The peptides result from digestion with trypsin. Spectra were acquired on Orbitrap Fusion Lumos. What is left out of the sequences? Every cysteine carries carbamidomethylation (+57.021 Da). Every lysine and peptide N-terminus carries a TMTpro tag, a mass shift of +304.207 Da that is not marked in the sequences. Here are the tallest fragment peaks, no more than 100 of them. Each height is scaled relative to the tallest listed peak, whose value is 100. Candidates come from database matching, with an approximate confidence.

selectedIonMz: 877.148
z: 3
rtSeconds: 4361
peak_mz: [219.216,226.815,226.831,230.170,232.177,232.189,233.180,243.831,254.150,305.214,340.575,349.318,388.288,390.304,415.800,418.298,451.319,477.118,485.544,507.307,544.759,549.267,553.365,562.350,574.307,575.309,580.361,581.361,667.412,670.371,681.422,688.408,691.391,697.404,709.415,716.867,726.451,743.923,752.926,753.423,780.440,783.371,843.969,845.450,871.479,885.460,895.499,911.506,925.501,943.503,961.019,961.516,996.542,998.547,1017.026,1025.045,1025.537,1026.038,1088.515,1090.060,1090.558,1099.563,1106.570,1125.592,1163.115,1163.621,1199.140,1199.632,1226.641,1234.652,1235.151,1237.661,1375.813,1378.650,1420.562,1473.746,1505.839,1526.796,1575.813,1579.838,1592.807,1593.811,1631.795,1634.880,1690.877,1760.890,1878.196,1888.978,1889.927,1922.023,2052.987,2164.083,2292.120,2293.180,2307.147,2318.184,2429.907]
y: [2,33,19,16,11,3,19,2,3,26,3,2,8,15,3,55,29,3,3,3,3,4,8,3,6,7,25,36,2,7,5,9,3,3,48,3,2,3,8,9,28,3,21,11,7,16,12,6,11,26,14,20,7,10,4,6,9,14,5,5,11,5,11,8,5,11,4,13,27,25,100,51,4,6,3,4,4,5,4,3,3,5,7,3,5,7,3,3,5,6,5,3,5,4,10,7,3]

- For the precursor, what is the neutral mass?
  Neutral mass: 2628.422 Da; formula: (m/z − 1.00728) × 3.

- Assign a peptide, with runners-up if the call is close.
  LYQWTEEKYAEEK
Estimated probability: 0.99

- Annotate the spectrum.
  418.298 = b1, 709.415 = b3, 581.361 = b2, 451.319 = y1, 780.440 = y4, 305.214 = cleaved tag, 943.503 = y5, 580.361 = y2, 843.969 = b8^2+, 961.516 = b10^2+ M+1, 390.304 = a1, 1026.038 = b11^2+ M+1, 961.019 = b10^2+, 895.499 = b4, 925.501 = b9^2+, 1090.558 = b12^2+ M+1, 1106.570 = y12^2+, 753.423 = y7^2+ M+1, 1025.537 = b11^2+, 688.408 = y6^2+, 752.926 = y7^2+, 553.365 = a2, 1125.592 = b6, 871.479 = p-NH3^3+, 996.542 = b5, 1025.045 = y11^2+, 1090.060 = b12^2+, 681.422 = a3, 1017.026 = b11-NH3^2+, 1375.813 = y6, 562.350 = y2-H2O, 691.391 = y3-H2O, 743.923 = y7-H2O^2+, 667.412 = internal KYA